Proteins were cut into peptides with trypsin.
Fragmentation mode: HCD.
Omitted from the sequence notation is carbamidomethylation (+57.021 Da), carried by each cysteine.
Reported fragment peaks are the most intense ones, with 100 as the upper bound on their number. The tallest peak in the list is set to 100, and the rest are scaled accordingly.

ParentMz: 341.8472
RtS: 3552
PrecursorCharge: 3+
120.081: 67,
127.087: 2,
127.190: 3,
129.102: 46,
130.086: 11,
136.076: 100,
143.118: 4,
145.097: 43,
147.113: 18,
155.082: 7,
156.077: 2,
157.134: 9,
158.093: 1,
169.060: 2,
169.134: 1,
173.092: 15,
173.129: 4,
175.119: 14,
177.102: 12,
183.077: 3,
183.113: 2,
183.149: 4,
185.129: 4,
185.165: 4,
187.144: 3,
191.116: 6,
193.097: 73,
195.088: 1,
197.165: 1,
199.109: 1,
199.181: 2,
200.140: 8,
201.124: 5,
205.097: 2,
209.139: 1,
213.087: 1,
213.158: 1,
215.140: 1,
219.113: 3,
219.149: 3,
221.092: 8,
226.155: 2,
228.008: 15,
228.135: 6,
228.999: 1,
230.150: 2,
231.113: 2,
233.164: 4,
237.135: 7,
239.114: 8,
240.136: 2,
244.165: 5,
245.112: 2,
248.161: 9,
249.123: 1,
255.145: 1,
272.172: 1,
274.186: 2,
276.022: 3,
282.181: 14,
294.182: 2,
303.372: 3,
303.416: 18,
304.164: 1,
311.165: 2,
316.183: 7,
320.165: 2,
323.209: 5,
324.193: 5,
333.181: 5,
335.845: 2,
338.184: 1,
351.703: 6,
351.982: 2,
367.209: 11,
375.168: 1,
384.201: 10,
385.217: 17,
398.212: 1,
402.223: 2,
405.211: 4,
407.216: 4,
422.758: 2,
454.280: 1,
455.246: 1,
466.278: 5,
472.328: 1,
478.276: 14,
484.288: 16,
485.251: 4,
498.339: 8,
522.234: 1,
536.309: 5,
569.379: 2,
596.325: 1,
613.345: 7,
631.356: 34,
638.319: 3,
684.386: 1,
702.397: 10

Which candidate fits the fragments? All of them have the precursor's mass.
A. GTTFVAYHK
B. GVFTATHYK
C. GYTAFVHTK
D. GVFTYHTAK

(C)
The b and y ion matches total 1 for A, 3 for B, 10 for C and 3 for D.

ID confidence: secure
Labelled peaks: 147.113 (y1) | 248.161 (y2) | 385.217 (y3) | 484.288 (y4) | 631.356 (y5) | 316.183 (y5(2+)) | 702.397 (y6) | 351.703 (y6(2+)) | 402.223 (y7(2+)) | 221.092 (b2) | 129.102 (y1-H2O) | 130.086 (y1-NH3) | 230.150 (y2-H2O) | 367.209 (y3-H2O) | 466.278 (y4-H2O) | 613.345 (y5-H2O) | 684.386 (y6-H2O) | 375.168 (b4-H2O) | 522.234 (b5-H2O) | 193.097 (a2) | 335.845 (precursor-H2O(3+)) | 145.097 (int TA-CO) | 155.082 (int TA-H2O) | 173.092 (int TA) | 191.116 (int AF-CO) | 209.139 (int VH-CO) | 219.113 (int AF) | 237.135 (int VH) | 239.114 (int HT) | 338.184 (int VHT) | 384.201 (int FVH) | 485.251 (int FVHT) | 120.081 (imm(F)) | 136.076 (imm(Y))